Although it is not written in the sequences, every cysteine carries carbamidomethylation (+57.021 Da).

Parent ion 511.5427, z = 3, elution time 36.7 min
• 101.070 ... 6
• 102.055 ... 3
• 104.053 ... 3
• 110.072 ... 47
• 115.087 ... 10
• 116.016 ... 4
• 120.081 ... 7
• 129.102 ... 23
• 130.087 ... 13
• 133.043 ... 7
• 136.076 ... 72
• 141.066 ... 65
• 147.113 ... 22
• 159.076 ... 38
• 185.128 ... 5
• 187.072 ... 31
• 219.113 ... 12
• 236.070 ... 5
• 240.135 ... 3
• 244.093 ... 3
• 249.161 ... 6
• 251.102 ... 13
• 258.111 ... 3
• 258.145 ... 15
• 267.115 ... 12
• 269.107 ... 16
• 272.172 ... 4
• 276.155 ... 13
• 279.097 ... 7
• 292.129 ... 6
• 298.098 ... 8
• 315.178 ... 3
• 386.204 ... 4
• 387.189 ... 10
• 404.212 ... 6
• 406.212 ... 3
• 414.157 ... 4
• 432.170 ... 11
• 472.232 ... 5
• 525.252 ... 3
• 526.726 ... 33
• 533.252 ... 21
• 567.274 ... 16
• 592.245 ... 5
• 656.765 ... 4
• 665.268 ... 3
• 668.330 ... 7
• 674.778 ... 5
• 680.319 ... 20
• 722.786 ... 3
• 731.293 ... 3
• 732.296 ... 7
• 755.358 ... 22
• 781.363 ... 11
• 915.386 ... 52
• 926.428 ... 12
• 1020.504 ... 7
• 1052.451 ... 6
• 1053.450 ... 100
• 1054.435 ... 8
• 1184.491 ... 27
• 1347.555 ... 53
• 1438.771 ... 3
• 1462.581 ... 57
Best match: ADYMHCSTYQEK
Probability: 99%
Mods: only the fixed ones; Error: -0.6 ppm; Intensity explained: 52%; Cleavages seen: 11 of 11; Observed mass: 1531.606 Da
Fragment ions:
• 101.070 ... 6 (Imm-Q)
• 102.055 ... 3 (Imm-E)
• 104.053 ... 3 (Imm-M)
• 110.072 ... 47 (Imm-H)
• 115.087 ... 10 (?)
• 116.016 ... 4 (?)
• 120.081 ... 7 (?)
• 129.102 ... 23 (y(1)-H2O+)
• 130.087 ... 13 (y(1)-NH3+)
• 133.043 ... 7 (Imm-C(cam))
• 136.076 ... 72 (Imm-Y)
• 141.066 ... 65 (?)
• 147.113 ... 22 (y(1)+)
• 159.076 ... 38 (a(2)+)
• 185.128 ... 5 (?)
• 187.072 ... 31 (b(2)+)
• 219.113 ... 12 (?)
• 236.070 ... 5 (?)
• 240.135 ... 3 (?)
• 244.093 ... 3 (?)
• 249.161 ... 6 (?)
• 251.102 ... 13 (internal DY-CO)
• 258.111 ... 3 (internal QE)
• 258.145 ... 15 (y(2)-H2O+)
• 267.115 ... 12 (?)
• 269.107 ... 16 (internal MH)
• 272.172 ... 4 (?)
• 276.155 ... 13 (y(2)+)
• 279.097 ... 7 (internal DY)
• 292.129 ... 6 (internal YQ)
• 298.098 ... 8 (internal HC)
• 315.178 ... 3 (?)
• 386.204 ... 4 (y(3)-H2O+)
• 387.189 ... 10 (y(3)-NH3+)
• 404.212 ... 6 (y(3)+)
• 406.212 ... 3 (?)
• 414.157 ... 4 (?)
• 432.170 ... 11 (internal YMH)
• 472.232 ... 5 (?)
• 525.252 ... 3 (?)
• 526.726 ... 33 (y(8)++)
• 533.252 ... 21 (?)
• 567.274 ... 16 (y(4)+)
• 592.245 ... 5 (y(9)++)
• 656.765 ... 4 (?)
• 665.268 ... 3 (y(10)-NH3++)
• 668.330 ... 7 (y(5)+)
• 674.778 ... 5 (?)
• 680.319 ... 20 (?)
• 722.786 ... 3 (y(11)-NH3++)
• 731.293 ... 3 (y(11)++)
• 732.296 ... 7 (?)
• 755.358 ... 22 (y(6)+)
• 781.363 ... 11 (?)
• 915.386 ... 52 (y(7)+)
• 926.428 ... 12 (?)
• 1020.504 ... 7 (?)
• 1052.451 ... 6 (y(8)+)
• 1053.450 ... 100 (?)
• 1054.435 ... 8 (?)
• 1184.491 ... 27 (?)
• 1347.555 ... 53 (?)
• 1438.771 ... 3 (?)
• 1462.581 ... 57 (?)

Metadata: Sample from Drosophila melanogaster. Conditions of this sample: strain: w1118; material: sperm from seminal vesicles; time: 7 days old; medium: cornmeal medium. Peptides were produced with trypsin as the protease. Instrument used: Q Exactive.